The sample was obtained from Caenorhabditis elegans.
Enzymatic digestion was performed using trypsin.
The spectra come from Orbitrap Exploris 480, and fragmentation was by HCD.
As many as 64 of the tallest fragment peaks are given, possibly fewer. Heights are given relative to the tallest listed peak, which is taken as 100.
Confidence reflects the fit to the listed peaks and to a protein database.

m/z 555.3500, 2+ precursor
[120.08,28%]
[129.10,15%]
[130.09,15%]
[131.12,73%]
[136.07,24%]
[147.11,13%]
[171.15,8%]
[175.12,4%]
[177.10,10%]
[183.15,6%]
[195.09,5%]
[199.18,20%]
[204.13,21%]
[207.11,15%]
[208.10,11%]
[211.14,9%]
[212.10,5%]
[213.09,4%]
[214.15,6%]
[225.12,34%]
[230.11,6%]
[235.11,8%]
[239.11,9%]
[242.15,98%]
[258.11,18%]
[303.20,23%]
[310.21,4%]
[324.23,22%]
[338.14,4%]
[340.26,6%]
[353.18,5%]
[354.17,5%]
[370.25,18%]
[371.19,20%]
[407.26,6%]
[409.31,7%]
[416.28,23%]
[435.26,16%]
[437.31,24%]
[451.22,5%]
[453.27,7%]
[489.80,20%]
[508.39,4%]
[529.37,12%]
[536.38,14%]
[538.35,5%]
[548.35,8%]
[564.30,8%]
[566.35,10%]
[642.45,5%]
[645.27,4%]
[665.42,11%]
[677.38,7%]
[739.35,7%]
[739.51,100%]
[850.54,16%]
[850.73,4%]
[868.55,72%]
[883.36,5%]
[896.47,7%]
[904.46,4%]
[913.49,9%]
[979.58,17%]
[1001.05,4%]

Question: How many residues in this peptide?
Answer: 10 residues in total.

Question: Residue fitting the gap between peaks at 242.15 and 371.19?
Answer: The two peaks differ by 129.04; this matches glutamate (E), residue mass 129.04.

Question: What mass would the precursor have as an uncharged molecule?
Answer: Multiplying (m/z − 1.00728) by 2 gives a neutral mass of 1108.685 Da.

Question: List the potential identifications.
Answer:
- LQEPLLLVGK	almost certain

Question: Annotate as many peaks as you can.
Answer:
m/z 129.10: y1-H2O+
m/z 130.09: y1-NH3+
m/z 147.11: y1+
m/z 183.15: internal PL-CO
m/z 204.13: y2+
m/z 211.14: internal PL
m/z 214.15: a2+
m/z 225.12: b2-NH3+
m/z 230.11: internal QE-CO
m/z 242.15: b2+
m/z 258.11: internal QE
m/z 303.20: y3+
m/z 324.23: internal PLL
m/z 340.26: internal LLL
m/z 353.18: b3-H2O+
m/z 354.17: b3-NH3+
m/z 370.25: y7++
m/z 371.19: b3+
m/z 416.28: y4+
m/z 437.31: internal PLLL
m/z 451.22: b4-NH3+
m/z 453.27: internal EPLL
m/z 489.80: y9-H2O++
m/z 529.37: y5+
m/z 536.38: internal PLLLV
m/z 564.30: b5-NH3+
m/z 642.45: y6+
m/z 677.38: b6-NH3+
m/z 739.51: y7+
m/z 850.54: y8-H2O+
m/z 868.55: y8+
m/z 979.58: y9-NH3+

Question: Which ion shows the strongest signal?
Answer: That peak, m/z 739.51, is y7+: the last 7 residues (PLLLVGK), charge 1+.